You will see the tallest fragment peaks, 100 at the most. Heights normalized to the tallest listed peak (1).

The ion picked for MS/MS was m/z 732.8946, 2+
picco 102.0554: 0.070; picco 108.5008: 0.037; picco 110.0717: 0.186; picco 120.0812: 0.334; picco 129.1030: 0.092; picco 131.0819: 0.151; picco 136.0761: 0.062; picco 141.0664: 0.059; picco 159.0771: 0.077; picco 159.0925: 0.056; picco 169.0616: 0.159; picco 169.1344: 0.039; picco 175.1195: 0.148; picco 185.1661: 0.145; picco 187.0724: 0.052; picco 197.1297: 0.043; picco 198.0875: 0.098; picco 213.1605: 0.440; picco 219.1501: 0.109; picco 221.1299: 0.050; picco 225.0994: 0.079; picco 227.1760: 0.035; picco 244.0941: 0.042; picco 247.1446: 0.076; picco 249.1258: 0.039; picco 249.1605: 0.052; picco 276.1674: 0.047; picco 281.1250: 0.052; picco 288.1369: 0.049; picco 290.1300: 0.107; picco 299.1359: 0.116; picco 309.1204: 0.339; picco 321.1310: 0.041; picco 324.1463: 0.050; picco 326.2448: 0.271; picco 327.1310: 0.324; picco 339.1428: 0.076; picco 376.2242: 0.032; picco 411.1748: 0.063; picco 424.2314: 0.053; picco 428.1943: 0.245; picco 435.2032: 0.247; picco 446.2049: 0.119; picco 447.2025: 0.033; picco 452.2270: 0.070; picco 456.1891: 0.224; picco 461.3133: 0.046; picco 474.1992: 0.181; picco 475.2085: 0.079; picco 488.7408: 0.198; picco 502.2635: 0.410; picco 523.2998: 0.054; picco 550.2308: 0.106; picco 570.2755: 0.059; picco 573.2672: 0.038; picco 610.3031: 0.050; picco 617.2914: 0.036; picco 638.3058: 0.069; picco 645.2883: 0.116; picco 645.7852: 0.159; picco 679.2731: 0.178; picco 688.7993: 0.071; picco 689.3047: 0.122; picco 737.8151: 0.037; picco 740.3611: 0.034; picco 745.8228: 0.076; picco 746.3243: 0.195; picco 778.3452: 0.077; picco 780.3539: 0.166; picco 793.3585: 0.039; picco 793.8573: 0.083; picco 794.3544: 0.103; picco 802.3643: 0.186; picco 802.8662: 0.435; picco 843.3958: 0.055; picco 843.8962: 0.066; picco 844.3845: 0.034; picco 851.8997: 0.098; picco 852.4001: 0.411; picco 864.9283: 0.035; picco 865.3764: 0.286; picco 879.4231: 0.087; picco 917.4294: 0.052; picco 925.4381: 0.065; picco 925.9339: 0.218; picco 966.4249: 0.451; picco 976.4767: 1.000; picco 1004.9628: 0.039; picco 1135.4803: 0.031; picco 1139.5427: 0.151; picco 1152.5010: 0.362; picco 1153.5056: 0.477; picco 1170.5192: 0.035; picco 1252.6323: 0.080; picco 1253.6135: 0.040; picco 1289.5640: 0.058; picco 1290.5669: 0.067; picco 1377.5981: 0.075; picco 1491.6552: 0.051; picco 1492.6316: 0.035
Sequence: VLLYPVYDPETR
Probability correct: 99%
Alternative assignments: none found
Molecular formula: C69H105N15O20; Theoretical neutral mass: 1463.7660 Da; Mass error: +5.9 ppm; Intensity explained: 26%; Bonds covered: 9 of 11
Ion assignments: 976.48 = y8, 213.16 = b2, 502.26 = y4, 326.24 = b3, 488.74 = y8++, 780.35 = y6, 1139.54 = y9, 175.12 = y1, 185.17 = a2, 879.42 = y7, 1252.63 = y10, 102.06 = immonium E, 136.08 = immonium Y, 570.28 = y9++, 276.17 = y2, 617.29 = y5
Apparently also in the isolation window: EGGTFVLNSHWTSVEDMER/3 at m/z 732.00, with 187.07 = b2, 244.09 = b3, 435.20 = y3, 550.23 = y4, 679.27 = y5, 778.35 = y6, 865.38 = y7, 966.42 = y8, 1152.50 = y9, 1289.56 = y10

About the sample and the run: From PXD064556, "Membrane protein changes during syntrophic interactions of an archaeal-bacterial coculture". Organisms in this study: Nitratidesulfovibrio vulgaris str. Hildenborough and Methanococcus maripaludis S2. Recorded for this sample: material: whole cells; medium: CCMA medium, anaerobic, 37 °C; time: stationary phase. Proteins were digested with trypsin. Peptides were fragmented with HCD and the spectra were recorded on Orbitrap Exploris 480.